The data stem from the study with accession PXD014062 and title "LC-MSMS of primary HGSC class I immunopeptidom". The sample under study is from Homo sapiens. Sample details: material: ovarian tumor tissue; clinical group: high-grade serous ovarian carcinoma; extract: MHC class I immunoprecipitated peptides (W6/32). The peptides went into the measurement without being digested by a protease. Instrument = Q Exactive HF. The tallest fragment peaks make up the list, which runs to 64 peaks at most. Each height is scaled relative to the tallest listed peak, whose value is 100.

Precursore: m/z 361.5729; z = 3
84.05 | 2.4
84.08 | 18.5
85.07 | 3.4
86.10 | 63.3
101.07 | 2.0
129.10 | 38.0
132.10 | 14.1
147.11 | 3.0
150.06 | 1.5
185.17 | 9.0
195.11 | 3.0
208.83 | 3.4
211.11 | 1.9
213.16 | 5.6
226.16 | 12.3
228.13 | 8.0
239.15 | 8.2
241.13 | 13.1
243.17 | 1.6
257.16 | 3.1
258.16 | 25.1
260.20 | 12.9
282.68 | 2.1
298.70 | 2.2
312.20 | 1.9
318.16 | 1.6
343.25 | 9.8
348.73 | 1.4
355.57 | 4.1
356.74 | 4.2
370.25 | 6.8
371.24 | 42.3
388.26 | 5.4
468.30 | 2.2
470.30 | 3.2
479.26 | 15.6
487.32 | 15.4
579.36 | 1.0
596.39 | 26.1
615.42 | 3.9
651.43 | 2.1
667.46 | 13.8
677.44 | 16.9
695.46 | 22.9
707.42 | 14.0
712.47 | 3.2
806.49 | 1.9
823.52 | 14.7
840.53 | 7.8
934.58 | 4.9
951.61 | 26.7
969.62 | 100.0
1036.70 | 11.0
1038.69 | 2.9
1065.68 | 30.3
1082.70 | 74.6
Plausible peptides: {"TRIPKVQKL": "99%"}
Molecular formula: C49H91N15O12; Calculated monoisotopic mass: 1081.6972 Da; Share of listed intensity explained: 64%; Stretches of unproven order: T1-R2
Matched peaks:
84.05 | 2.4 Imm-Q-NH3
84.08 | 18.5 Imm-K-NH3
85.07 | 3.4 ?
86.10 | 63.3 Imm-L/I
101.07 | 2.0 Imm-Q
129.10 | 38.0 ?
132.10 | 14.1 y1
147.11 | 3.0 ?
150.06 | 1.5 ?
185.17 | 9.0 ?
195.11 | 3.0 ?
208.83 | 3.4 ?
211.11 | 1.9 ?
213.16 | 5.6 ?
226.16 | 12.3 int. PK
228.13 | 8.0 int. VQ
239.15 | 8.2 ?
241.13 | 13.1 b2-NH3
243.17 | 1.6 y2-NH3
257.16 | 3.1 int. QK
258.16 | 25.1 b2
260.20 | 12.9 y2
282.68 | 2.1 ?
298.70 | 2.2 b5++
312.20 | 1.9 ?
318.16 | 1.6 ?
343.25 | 9.8 a3
348.73 | 1.4 ?
355.57 | 4.1 parent-H2O+++
356.74 | 4.2 y6++
370.25 | 6.8 y3-H2O
371.24 | 42.3 b3
388.26 | 5.4 y3
468.30 | 2.2 b4
470.30 | 3.2 y4-NH3
479.26 | 15.6 ?
487.32 | 15.4 y4
579.36 | 1.0 b5-NH3
596.39 | 26.1 b5
615.42 | 3.9 y5
651.43 | 2.1 ?
667.46 | 13.8 a6
677.44 | 16.9 b6-H2O
695.46 | 22.9 b6
707.42 | 14.0 ?
712.47 | 3.2 y6
806.49 | 1.9 b7-NH3
823.52 | 14.7 b7
840.53 | 7.8 ?
934.58 | 4.9 b8-NH3
951.61 | 26.7 b8
969.62 | 100.0 ?
1036.70 | 11.0 ?
1038.69 | 2.9 ?
1065.68 | 30.3 ?
1082.70 | 74.6 parent